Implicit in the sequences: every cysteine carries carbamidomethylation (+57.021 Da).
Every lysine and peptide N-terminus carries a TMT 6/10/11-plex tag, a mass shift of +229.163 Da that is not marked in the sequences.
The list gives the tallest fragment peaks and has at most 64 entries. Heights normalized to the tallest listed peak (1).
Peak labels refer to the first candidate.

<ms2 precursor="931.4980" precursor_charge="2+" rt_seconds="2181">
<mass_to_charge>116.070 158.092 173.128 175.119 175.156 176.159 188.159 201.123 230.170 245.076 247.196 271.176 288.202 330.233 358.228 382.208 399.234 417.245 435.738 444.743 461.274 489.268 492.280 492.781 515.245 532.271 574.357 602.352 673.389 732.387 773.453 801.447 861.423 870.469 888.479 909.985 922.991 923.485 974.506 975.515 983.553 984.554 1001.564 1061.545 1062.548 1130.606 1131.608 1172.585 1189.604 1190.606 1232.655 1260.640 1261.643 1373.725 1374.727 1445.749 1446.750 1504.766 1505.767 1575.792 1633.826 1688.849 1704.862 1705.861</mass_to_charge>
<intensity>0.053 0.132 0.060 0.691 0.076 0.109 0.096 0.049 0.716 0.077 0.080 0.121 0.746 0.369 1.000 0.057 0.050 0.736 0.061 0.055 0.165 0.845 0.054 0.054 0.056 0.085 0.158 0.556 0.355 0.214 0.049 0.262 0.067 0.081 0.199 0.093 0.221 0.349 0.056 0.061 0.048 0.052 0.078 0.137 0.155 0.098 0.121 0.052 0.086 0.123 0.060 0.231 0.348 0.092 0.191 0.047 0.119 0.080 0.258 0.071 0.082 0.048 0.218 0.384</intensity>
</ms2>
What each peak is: y1 (175.12) | y2 (288.20) | y3 (417.25) | y4 (532.27) | y6 (732.39) | y7 (861.42) | y8 (974.51) | y9 (1061.55) | y10 (1189.60) | y11 (1260.64) | y12 (1373.73) | y13 (1504.77) | b1 (358.23) | b2 (489.27) | b3 (602.35) | b4 (673.39) | b5 (801.45) | b6 (888.48) | b7 (1001.56) | b8 (1130.61) | b11 (1445.75) | y1-NH3 (158.09) | y2-NH3 (271.18) | y3-H2O (399.23) | y4-NH3 (515.25) | y10-NH3 (1172.59) | b6-H2O (870.47) | b7-H2O (983.55) | a1 (330.23) | a2 (461.27) | a3 (574.36) | a5 (773.45) | precursor-NH3^2 (922.99) | int. SI-CO (173.13) | int. SI (201.12) | int. DE (245.08) | whole tag (230.17) | precursor-NH3^2 13C (923.49) | y8 13C (975.52) | b7-H2O 13C (984.55) | y9 13C (1062.55) | b8 13C (1131.61) | y10 13C (1190.61) | y11 13C (1261.64)
Interpretation: QMIAQSIETVDEIR
Probability: 0.99
Other candidates: none in contention
PTMs: only the fixed ones
Mass error: -0.2 ppm
Backbone bonds with an ion: 12 of 13
Order not fixed by the main ion series: T9-V10

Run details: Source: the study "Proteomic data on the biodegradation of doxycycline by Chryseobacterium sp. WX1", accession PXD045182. Derived from Chryseobacterium sp. P567. Enzyme: trypsin. Fragment spectra were generated by HCD and measured on Orbitrap Exploris 480.